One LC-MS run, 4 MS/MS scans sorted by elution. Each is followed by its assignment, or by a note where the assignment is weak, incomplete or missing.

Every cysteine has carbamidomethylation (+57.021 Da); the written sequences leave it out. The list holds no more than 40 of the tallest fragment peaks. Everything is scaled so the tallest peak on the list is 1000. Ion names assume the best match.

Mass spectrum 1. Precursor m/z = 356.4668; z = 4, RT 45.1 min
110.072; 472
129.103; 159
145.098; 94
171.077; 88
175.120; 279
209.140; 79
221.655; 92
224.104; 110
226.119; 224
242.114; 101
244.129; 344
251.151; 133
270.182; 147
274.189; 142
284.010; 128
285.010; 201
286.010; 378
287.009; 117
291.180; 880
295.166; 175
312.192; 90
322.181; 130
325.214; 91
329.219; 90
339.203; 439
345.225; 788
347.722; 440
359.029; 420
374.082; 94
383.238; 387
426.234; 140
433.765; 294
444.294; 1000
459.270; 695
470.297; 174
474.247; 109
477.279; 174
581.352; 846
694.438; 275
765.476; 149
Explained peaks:
immonium H	110.072
y1	175.120
b2-H2O	226.119
b2	244.129
int(LH)	251.151
int(VAV)	270.182
y2	274.189
y5^2	291.180
a3	329.219
b3-H2O	339.203
y3	345.225
y6^2	347.722
y7^2	383.238
y8^2	433.765
y4	444.294
b4	470.297
y9^2	477.279
y5	581.352
y6	694.438
y7	765.476
First choice: DKLLSTALHVAVR
Confidence: firm
Competing matches: none

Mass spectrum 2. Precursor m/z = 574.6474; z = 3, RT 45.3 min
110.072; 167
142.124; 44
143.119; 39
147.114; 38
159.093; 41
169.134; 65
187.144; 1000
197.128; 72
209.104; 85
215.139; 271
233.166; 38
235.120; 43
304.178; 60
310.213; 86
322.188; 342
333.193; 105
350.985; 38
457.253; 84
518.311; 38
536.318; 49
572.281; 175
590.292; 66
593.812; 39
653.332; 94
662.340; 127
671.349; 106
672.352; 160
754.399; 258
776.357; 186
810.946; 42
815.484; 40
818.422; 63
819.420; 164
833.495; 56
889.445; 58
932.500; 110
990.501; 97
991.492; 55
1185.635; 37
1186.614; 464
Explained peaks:
immonium H	110.072
y1	147.114
immonium W	159.093
a2	187.144
b2-H2O	197.128
int(AH)	209.104
b2	215.139
int(HP)	235.120
b3-H2O	310.213
int(LAH)	322.188
y2	333.193
b5-H2O	518.311
b5	536.318
y4-H2O	572.281
y4	590.292
y10^2	593.812
y11-H2O^2	653.332
y11^2	662.340
y13^2	754.399
y6	776.357
y14^2	810.946
b8-H2O	815.484
b8	833.495
y7	889.445
y8	990.501
y10	1186.614
First choice: TLLAHPVTLGEQ[+0.9840]QWK
Confidence: tentative
Competing matches: TLLAHPVTLGEQQ[+0.9840]WK - tentative
Localization is not certain.

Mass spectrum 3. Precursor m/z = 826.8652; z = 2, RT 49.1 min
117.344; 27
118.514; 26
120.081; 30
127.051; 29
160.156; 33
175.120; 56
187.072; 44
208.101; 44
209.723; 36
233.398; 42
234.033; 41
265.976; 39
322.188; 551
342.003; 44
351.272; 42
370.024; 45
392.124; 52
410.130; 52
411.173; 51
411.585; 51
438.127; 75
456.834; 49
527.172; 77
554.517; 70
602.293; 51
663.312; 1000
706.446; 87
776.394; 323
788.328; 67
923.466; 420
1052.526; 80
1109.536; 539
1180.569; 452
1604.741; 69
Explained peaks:
immonium F	120.081
y1	175.120
int(GE)	187.072
y2	322.188
b6-NH3	527.172
y5	663.312
y6	776.394
y7	923.466
y9	1109.536
y10	1180.569
First choice: NGN[+0.9840]GEAGEFLPEDFR
Confidence: fair
Competing matches: N[+0.9840]GNGEAGEFLPEDFR - speculative
Localization is not certain.

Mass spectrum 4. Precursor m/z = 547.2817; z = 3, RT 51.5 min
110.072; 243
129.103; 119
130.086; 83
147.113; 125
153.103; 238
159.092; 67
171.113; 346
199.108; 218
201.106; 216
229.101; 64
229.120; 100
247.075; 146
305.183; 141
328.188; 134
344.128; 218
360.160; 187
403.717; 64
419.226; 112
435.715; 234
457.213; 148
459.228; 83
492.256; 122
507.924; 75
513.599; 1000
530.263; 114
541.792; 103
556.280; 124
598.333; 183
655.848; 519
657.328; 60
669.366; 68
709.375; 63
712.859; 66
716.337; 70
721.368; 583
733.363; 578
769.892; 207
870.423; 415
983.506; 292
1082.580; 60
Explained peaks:
immonium H	110.072
y1-H2O	129.103
y1-NH3	130.086
y1	147.113
immonium W	159.092
a2	171.113
b2	199.108
int(PM-CO)	201.106
int(PM)	229.101
int(DL)	229.120
int(MD)	247.075
y3	305.183
int(DLV)	328.188
int(PMD)	344.128
int(MDL)	360.160
y4	419.226
y7^2	435.715
int(PMDL)	457.213
int(MDLV)	459.228
y8^2	492.256
y13^3	513.599
y5-NH3	530.263
y9^2	541.792
int(PMDLV)	556.280
y10^2	598.333
y11^2	655.848
b6	657.328
int(PMDLVL)	669.366
y12-NH3^2	712.859
y6-NH3	716.337
y12^2	721.368
y6	733.363
y13^2	769.892
y7	870.423
y8	983.506
y9	1082.580
First choice: TPMDLVLHWQNGTK
Confidence: firm
Competing matches: none

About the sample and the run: Source organism: Homo sapiens. The proteins had been digested by trypsin. Tandem mass spectra were obtained by HCD.